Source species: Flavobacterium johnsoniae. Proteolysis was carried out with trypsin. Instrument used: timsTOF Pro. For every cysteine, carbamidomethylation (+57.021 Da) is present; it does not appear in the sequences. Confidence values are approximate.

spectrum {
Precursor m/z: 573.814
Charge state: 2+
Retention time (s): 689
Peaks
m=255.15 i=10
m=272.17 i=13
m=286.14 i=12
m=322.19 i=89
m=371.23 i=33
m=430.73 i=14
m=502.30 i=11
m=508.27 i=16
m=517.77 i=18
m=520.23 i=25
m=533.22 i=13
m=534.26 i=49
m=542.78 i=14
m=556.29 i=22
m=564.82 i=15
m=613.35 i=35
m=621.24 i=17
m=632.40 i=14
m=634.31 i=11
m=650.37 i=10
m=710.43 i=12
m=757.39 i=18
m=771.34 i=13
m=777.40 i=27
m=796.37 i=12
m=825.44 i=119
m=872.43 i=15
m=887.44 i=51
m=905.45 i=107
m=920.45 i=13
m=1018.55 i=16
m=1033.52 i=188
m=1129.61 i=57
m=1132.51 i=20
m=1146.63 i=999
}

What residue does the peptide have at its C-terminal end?
Arginine, symbol R.

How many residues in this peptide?
A total of 9 residues.

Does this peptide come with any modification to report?
No.

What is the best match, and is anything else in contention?
IKENKPDFR (confidence 0.99)

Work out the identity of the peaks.
y2 (322.19), y4 (534.26), y7 (905.45), y8 (1033.52), b3 (371.23), b5 (613.35), b6 (710.43), b7 (825.44), y7-H2O (887.44), y8-H2O^2 (508.27), precursor-H2O^2 (564.82)

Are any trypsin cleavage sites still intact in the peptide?
Missed after K2; count 1.